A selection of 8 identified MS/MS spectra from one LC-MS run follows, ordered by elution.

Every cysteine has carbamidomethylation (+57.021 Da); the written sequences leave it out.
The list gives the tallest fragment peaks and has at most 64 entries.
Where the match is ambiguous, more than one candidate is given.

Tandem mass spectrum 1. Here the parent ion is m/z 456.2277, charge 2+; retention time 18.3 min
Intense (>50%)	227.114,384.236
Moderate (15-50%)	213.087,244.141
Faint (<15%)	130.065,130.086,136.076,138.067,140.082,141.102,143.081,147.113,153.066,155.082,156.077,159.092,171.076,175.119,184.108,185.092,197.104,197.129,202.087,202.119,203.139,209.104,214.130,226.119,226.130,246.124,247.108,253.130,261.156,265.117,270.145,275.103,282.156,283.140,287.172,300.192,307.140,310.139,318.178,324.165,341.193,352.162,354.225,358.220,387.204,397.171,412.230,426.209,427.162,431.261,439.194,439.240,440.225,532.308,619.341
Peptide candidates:
1) EYSTIGNK (very likely, 90%)
Peaks accounted for: 147.113 = y(1) +K; 261.156 = y(2) +N; 318.178 = y(3) +G; 431.261 = y(4) +I; 532.308 = y(5) +T; 619.341 = y(6) +S; 130.086 = y(1)-17; 275.103 = b(2)-18; 265.117 = a(2); 136.076 = immonium Y

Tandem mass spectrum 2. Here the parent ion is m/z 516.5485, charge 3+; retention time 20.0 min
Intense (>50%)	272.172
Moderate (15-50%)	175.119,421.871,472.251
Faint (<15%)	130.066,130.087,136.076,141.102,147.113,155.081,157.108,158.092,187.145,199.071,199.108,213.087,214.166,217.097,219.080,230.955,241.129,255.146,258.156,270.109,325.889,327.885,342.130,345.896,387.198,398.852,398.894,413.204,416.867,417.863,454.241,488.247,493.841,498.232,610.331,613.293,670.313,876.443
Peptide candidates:
1) M(ox)ADEAGSEAGPEDPR (very likely, 90%)
Peaks accounted for: 175.119 = y(1) +R; 272.172 = y(2) +P; 387.198 = y(3) +D; 613.293 = y(5) +PE; 670.313 = y(6) +G; 219.080 = b(2) +M(ox)A; 157.108 = y(1)-18; 158.092 = y(1)-17; 255.146 = y(2)-17; 498.232 = y(4)-18; 155.081 = b(2)-64; 270.109 = b(3)-64; 213.087 = int. DP; 342.130 = int. PED

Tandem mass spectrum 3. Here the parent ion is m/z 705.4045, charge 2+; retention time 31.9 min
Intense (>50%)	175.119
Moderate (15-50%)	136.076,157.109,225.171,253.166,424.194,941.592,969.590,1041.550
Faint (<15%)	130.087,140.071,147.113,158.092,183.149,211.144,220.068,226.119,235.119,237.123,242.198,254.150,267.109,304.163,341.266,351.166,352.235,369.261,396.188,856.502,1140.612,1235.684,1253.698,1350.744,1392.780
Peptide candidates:
1) RLVPFATALHER (near certain, 99%)
Peaks accounted for: 175.119 = y(1) +R; 304.163 = y(2) +E; 1041.550 = y(9); 1140.612 = y(10) +V; 1253.698 = y(11) +L; 369.261 = b(3) +RLV; 856.502 = b(8); 969.590 = b(9) +L; 1235.684 = b(11) +HE; 157.109 = y(1)-18; 158.092 = y(1)-17; 424.194 = y(3)-17; 253.166 = b(2)-17; 352.235 = b(3)-17; 242.198 = a(2); 341.266 = a(3); 941.592 = a(9); 267.109 = int. HE

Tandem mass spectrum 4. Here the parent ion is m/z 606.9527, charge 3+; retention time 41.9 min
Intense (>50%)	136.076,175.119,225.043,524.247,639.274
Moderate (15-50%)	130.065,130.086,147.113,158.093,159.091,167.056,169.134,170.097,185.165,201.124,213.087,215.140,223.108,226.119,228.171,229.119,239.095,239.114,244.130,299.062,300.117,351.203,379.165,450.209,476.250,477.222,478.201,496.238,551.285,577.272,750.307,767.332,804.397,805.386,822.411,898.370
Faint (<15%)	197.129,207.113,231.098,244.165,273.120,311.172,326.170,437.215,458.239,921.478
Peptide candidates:
1) QQTHVLDVMQDSFDR (near certain, 99%)
Peaks accounted for: 175.119 = y(1) +R; 437.215 = y(3) +FD; 524.247 = y(4) +S; 639.274 = y(5) +D; 767.332 = y(6) +Q; 898.370 = y(7) +M; 822.411 = b(7); 921.478 = b(8) +V; 158.093 = y(1)-17; 273.120 = y(2)-17; 750.307 = y(6)-17; 239.114 = b(2)-18; 477.222 = b(4)-18; 478.201 = b(4)-17; 577.272 = b(5)-17; 804.397 = b(7)-18; 805.386 = b(7)-17; 201.124 = int. LD-28; 229.119 = int. LD

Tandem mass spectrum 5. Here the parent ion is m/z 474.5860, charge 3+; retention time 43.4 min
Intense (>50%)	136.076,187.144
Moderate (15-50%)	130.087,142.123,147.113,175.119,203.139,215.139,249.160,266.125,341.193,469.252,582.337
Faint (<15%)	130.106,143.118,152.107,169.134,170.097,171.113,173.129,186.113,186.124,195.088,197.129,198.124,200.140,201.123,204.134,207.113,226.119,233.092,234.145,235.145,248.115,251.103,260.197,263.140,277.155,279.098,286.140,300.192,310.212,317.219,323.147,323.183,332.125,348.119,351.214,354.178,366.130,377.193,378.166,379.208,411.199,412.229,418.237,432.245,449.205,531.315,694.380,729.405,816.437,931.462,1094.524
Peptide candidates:
1) YAHLDKYLGDVK (very likely, 90%)
Peaks accounted for: 147.113 = y(1) +K; 531.315 = y(5); 694.380 = y(6) +Y; 469.252 = y(8)^2 +DK; 130.087 = y(1)-17; 207.113 = a(2); 286.140 = int. LGD; 449.205 = int. YLGD; 136.076 = immonium Y

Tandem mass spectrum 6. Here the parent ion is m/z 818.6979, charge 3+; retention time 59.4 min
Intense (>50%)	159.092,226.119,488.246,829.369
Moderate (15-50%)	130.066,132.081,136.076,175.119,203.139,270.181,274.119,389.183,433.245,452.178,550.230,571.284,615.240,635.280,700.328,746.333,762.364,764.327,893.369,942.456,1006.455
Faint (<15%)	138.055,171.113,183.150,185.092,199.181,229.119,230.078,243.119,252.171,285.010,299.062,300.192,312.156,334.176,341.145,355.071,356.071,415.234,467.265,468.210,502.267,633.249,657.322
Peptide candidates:
1) EDPQYLLDSNSWIEEM(ox)PSER (very likely, 90%)
Peaks accounted for: 175.119 = y(1) +R; 488.246 = y(4) +PSE; 635.280 = y(5) +M(ox); 764.327 = y(6) +E; 893.369 = y(7) +E; 1006.455 = y(8) +I; 633.249 = b(5); 746.333 = b(6) +L; 571.284 = y(5)-64; 700.328 = y(6)-64; 829.369 = y(7)-64; 942.456 = y(8)-64; 452.178 = b(4)-18; 615.240 = b(5)-18; 341.145 = int. DPQ; 389.183 = int. PQY; 502.267 = int. PQYL; 136.076 = immonium Y; 159.092 = immonium W

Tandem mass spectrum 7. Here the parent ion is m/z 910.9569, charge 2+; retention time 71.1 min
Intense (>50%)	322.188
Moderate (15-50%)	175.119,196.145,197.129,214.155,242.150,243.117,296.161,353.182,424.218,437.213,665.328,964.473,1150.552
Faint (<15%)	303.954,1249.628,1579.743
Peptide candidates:
1) QLAGAMVWALDLDDFR (near certain, 99%)
Peaks accounted for: 175.119 = y(1) +R; 322.188 = y(2) +F; 437.213 = y(3) +D; 665.328 = y(5) +LD; 964.473 = y(8) +ALD; 1150.552 = y(9) +W; 1249.628 = y(10) +V; 242.150 = b(2) +QL; 296.161 = b(3)-17; 353.182 = b(4)-17; 424.218 = b(5)-17; 214.155 = a(2)

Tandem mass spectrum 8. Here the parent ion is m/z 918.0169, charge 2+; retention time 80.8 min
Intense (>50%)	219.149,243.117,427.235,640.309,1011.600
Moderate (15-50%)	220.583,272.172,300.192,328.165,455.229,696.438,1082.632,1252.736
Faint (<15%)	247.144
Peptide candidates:
1) (pyro)-QPFVQGLAPFAPITLPR (very likely, 90%)
Peaks accounted for: 272.172 = y(2) +PR; 696.438 = y(6); 1011.600 = y(9) +PFA; 1082.632 = y(10) +A; 1252.736 = y(12) +GL; 455.229 = b(4); 640.309 = b(6) +QG; 328.165 = a(3); 427.235 = a(4); 219.149 = int. FV-28; 247.144 = int. FV

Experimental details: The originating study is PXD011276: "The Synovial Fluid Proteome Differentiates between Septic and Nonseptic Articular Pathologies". This sample is of Equus caballus origin. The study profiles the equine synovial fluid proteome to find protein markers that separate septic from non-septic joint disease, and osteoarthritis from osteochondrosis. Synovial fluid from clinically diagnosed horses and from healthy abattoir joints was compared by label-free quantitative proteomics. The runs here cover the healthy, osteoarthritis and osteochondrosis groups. Conditions of this sample: material: synovial fluid; health: osteochondrosis; extract: ProteoMiner low-abundance protein enrichment, on-bead tryptic digest. The protein sample was treated with trypsin for digestion. Spectra were acquired on Q Exactive.